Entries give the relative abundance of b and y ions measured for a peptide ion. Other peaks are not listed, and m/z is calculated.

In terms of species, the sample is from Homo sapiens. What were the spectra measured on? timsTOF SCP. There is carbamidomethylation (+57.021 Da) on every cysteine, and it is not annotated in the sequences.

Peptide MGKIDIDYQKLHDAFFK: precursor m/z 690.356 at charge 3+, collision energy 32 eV
294.18[644] y2
317.16[430] b3
382.69[803] y6^2
430.25[84] b4
439.23[514] y7^2
441.25[103] y3
503.28[999] y8^2
512.29[523] y4
545.28[551] b5
596.81[299] b10^2
627.31[607] y5
648.84[719] y10^2
653.35[625] b11^2
658.36[765] b6
706.35[915] y11^2
721.88[467] b12^2
762.90[392] y12^2
764.37[411] y6
773.39[93] b7
820.41[700] y13^2
876.95[93] y14^2
877.46[318] y7
888.44[205] b15^2
936.45[532] b8
1005.55[467] y8
1064.51[84] b9

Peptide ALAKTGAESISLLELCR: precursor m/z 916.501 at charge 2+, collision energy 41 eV
335.15[999] y2
384.26[762] b4
448.23[986] y3
485.31[381] b5
542.33[289] b6
577.28[723] y4
613.37[920] b7
690.36[315] y5
742.41[697] b8
803.44[408] y6
829.44[118] b9
890.48[697] y7
942.53[683] b10
1003.56[118] y8
1090.59[644] y9
1448.74[250] y13

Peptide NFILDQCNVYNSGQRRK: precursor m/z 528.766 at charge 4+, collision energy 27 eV
262.12[316] b2
303.21[164] y2
366.22[417] y6^2
375.20[468] b3
423.24[506] y7^2
488.29[133] b4
504.77[999] y8^2
554.30[670] y9^2
587.37[76] y4
603.31[443] b5
611.33[588] y10^2
691.34[285] y11^2
731.37[367] b6
755.37[443] y12^2
812.88[158] y13^2
845.47[196] y7
869.43[386] y14^2
891.40[303] b7